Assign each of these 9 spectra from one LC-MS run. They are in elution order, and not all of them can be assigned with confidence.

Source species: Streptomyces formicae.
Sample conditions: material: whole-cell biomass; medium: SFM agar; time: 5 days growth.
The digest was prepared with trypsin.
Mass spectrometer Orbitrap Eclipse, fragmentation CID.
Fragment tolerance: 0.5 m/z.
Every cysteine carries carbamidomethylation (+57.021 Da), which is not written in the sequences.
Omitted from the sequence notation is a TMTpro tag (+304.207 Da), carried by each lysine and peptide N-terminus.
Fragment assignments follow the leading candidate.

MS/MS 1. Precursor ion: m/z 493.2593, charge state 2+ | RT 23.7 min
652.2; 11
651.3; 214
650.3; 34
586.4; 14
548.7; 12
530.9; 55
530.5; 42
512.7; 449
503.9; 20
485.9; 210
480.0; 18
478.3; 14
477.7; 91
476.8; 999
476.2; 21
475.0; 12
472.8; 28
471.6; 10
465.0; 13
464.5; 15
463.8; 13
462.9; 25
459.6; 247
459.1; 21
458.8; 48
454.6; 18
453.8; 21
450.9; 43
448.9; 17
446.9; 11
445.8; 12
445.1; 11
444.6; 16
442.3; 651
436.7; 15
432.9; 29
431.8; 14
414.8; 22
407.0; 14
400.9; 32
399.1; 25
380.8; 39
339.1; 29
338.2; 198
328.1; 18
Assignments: none
Best hit: unidentified

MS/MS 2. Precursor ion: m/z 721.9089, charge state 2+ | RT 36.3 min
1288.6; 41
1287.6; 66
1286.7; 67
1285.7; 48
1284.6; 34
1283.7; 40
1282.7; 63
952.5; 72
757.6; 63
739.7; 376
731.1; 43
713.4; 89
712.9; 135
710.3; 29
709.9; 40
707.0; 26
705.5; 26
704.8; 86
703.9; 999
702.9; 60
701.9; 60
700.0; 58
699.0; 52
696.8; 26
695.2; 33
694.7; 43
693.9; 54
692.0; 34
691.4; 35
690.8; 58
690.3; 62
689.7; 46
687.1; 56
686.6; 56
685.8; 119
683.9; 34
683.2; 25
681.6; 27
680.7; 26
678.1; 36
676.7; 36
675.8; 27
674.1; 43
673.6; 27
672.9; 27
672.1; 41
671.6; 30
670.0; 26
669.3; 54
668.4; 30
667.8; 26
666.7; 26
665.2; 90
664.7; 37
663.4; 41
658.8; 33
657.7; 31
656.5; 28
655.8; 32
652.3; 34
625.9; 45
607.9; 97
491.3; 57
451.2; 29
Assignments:
y1 +K: 451.2
y3 +NS: 652.3
y6 +TAQ: 952.5
b2 +AD: 491.3
b4 +TA: 663.4
p-H2O++: 712.9
Best hit: ADTAQNSK (30%)

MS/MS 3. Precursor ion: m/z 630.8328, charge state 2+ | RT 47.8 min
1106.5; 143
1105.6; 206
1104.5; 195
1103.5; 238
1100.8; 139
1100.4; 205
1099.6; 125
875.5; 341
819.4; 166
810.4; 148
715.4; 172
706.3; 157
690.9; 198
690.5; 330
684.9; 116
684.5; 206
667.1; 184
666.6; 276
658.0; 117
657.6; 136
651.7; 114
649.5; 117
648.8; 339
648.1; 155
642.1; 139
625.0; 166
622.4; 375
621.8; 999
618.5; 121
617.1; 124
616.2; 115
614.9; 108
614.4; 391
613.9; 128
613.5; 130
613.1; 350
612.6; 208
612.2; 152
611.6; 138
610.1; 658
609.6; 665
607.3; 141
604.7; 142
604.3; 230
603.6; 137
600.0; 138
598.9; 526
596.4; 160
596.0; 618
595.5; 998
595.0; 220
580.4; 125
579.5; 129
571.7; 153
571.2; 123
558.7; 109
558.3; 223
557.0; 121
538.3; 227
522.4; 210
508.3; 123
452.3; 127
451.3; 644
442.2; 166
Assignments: none
Best hit: no peptide assigned

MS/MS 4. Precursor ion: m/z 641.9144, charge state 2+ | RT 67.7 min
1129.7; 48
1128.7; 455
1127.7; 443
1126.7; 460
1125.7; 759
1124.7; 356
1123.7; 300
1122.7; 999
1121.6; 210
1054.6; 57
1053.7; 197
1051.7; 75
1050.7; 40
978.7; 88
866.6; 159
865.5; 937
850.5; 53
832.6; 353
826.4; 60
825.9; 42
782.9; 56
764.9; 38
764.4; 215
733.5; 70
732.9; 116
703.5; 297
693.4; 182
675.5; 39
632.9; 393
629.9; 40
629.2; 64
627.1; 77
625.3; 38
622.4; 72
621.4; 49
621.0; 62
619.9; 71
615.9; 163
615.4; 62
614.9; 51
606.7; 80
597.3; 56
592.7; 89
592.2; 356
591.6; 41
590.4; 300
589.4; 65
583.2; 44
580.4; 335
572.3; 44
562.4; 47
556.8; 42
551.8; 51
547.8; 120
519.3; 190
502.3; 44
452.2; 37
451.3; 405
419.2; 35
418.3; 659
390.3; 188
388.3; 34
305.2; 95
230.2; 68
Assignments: none
Best hit: unassigned

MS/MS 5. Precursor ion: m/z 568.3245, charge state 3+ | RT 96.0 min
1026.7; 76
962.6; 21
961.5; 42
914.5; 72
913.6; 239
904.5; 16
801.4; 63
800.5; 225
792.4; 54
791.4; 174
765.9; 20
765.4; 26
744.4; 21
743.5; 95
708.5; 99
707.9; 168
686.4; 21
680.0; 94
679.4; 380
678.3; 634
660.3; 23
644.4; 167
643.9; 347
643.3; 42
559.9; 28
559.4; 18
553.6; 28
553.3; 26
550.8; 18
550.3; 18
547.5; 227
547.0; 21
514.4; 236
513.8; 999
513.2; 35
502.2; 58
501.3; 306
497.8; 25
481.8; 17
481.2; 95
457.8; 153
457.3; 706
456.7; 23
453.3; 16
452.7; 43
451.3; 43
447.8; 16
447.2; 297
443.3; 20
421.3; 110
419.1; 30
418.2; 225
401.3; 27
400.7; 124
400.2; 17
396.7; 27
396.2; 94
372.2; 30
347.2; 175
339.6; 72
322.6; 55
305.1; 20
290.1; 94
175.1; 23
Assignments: none
Best hit: no confident match

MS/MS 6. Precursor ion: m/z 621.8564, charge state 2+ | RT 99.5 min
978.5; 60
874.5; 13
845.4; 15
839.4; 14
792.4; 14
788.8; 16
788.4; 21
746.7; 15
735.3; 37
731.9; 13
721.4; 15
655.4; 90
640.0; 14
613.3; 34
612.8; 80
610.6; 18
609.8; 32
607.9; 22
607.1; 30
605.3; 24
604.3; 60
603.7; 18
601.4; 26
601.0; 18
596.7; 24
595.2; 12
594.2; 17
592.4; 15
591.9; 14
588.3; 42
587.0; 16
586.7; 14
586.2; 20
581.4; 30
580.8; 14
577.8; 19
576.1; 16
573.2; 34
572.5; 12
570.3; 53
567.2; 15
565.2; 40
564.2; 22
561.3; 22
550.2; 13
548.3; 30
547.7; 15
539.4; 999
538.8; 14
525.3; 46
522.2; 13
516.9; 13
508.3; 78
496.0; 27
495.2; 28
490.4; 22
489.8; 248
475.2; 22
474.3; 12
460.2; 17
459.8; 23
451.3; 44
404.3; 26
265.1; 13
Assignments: none
Best hit: unassigned

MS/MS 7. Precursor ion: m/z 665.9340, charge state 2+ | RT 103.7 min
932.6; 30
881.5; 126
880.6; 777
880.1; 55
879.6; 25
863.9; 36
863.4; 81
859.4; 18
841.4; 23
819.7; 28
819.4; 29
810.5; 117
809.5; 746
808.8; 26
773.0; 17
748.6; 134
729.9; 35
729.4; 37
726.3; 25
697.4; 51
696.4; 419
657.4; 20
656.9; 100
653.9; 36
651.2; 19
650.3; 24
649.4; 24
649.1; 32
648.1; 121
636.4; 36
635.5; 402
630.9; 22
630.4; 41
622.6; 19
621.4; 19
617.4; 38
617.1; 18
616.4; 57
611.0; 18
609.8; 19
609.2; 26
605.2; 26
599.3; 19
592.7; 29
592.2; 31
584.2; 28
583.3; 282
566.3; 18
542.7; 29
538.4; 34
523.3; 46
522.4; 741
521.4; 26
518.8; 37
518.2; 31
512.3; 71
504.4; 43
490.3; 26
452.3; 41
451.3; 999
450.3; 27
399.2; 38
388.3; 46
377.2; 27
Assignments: none
Best hit: unidentified

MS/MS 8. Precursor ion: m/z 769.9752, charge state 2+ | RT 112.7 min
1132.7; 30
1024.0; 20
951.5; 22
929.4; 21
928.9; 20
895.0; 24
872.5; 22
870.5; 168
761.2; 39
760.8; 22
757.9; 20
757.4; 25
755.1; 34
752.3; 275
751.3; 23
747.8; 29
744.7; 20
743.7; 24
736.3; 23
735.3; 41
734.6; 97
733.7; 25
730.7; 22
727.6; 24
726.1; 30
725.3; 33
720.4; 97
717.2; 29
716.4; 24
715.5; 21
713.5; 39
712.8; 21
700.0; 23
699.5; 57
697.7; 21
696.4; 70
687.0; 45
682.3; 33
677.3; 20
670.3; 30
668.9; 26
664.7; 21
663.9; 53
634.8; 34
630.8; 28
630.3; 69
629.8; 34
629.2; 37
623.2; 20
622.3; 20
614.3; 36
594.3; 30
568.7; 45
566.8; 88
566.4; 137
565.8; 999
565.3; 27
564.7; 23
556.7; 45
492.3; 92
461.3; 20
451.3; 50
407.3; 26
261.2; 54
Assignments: none
Best hit: no reliable match

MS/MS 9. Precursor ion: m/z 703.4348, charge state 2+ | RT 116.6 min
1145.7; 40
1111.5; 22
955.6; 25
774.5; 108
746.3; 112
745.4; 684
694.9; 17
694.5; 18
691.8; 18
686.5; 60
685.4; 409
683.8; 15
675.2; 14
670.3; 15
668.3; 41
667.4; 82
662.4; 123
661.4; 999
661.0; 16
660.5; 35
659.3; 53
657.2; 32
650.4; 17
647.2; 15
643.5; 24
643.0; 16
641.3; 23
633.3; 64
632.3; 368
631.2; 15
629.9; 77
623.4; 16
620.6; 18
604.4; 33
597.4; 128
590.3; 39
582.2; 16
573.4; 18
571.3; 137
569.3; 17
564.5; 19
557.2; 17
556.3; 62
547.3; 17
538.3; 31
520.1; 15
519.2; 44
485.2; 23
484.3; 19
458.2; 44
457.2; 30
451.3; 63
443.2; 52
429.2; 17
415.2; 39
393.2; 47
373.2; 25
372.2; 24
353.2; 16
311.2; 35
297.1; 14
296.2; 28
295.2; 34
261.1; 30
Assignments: none
Best hit: unassigned